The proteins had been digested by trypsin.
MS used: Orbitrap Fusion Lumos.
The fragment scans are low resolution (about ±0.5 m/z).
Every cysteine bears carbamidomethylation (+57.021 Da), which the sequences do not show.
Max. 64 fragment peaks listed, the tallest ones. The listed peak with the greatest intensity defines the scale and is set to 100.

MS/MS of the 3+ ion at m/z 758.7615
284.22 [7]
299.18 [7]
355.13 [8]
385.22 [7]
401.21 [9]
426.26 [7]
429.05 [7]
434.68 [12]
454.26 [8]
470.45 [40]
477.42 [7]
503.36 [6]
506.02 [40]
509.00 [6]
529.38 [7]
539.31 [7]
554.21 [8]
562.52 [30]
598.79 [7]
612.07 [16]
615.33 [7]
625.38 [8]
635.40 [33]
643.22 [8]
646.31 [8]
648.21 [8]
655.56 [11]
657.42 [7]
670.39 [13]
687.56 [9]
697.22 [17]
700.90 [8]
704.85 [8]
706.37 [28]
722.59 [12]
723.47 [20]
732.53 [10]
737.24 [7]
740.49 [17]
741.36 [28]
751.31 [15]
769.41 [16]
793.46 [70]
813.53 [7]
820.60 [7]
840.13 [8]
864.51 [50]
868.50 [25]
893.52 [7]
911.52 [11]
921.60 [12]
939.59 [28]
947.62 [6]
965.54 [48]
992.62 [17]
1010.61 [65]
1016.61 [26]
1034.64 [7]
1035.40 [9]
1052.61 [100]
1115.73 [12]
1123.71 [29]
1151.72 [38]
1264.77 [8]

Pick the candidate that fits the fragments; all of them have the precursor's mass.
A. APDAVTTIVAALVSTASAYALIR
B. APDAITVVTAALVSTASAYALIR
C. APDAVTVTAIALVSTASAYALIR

(A)

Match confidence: confident, 99%
Fragment annotation: y3 = 401.21, y5 = 635.40, y6 = 706.37, y7 = 793.46, y8 = 864.51, y9 = 965.54, y10 = 1052.61, y11 = 1151.72, y12 = 1264.77, b3 = 284.22, b4 = 355.13, b5 = 454.26, b8 = 769.41, b9 = 868.50, b10 = 939.59, b10 2+ = 470.45, b11 = 1010.61, b11 2+ = 506.02, b12 = 1123.71, b12 2+ = 562.52, b13 2+ = 612.07, b14 2+ = 655.56, b18 2+ = 820.60, y9-H2O = 947.62, y10-H2O = 1034.64, b10-H2O = 921.60, b16-H2O 2+ = 732.53, a5 = 426.26, b16 2+ or a8 = 741.36, a10 or y18 2+ = 911.52